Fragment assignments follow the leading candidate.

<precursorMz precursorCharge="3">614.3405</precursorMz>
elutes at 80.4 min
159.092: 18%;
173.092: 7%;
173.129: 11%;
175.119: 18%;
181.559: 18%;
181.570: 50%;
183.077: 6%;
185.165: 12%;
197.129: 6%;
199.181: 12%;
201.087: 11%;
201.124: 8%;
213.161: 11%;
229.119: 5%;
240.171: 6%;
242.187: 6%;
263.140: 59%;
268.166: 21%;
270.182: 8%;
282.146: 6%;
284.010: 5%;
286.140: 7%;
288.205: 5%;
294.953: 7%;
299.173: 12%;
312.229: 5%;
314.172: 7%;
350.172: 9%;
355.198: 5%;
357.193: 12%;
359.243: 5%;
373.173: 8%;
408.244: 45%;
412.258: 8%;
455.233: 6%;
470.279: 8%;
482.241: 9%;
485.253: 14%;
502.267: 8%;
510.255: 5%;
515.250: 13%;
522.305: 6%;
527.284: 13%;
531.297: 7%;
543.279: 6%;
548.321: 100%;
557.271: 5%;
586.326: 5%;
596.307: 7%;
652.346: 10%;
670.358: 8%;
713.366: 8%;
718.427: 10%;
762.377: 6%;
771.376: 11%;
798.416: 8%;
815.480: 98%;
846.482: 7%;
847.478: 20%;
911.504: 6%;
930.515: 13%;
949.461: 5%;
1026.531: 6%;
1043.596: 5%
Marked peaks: y_1 = 175.119 | y_2 = 288.205 | y_4 = 548.321 | y_5 = 718.427 | y_6 = 815.480 | y_6++ = 408.244 | y_7 = 930.515 | y_8 = 1043.596 | y_8++ = 522.305 | y_9++ = 586.326 | b_2 = 201.087 | b_3 = 314.172 | b_5 = 670.358 | b_6 = 798.416 | b_7 = 911.504 | b_8 = 1026.531 | y_4-NH3 = 531.297 | y_13-H2O++ = 847.478 | b_2-H2O = 183.077 | b_4-H2O = 482.241 | b_5-H2O = 652.346 | a_2 = 173.092 | int. LD-CO = 201.124 | int. LD = 229.119 | int. PK[+42.0106]-CO = 240.171 | int. PK[+42.0106] = 268.166 | int. K[+42.0106]Q = 299.173 | int. WK[+42.0106] = 357.193 | int. K[+42.0106]QL = 412.258 | int. IWK[+42.0106] = 470.279 | int. WK[+42.0106]Q = 485.253 | int. K[+42.0106]QLD = 527.284 | imm(W) = 159.092
Likeliest peptide: EAIWK[+42.0106]QLDPK[+42.0106]PYIR [0.90]
Modified residues: acetylation on K5 and acetylation on K10; Elemental formula: C87H133N21O23; Monoisotopic mass: 1839.9883 Da; Precursor mass error: +6.2 ppm; Share of listed intensity explained: 62%; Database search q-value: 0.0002; Source protein: Exocyst complex component SEC10 (SEC10, Q06245); Measured neutral mass: 1840.000 Da; Residues whose order the peaks leave open: E1-A2, W4-K5, P11-Y12

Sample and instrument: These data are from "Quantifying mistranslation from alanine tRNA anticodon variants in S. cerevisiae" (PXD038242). Biological source: Saccharomyces cerevisiae. Experimental condition: material: cells; medium: medium lacking leucine and uracil. Digestion of the proteins employed trypsin. Instrument = Orbitrap Eclipse; fragmentation = HCD.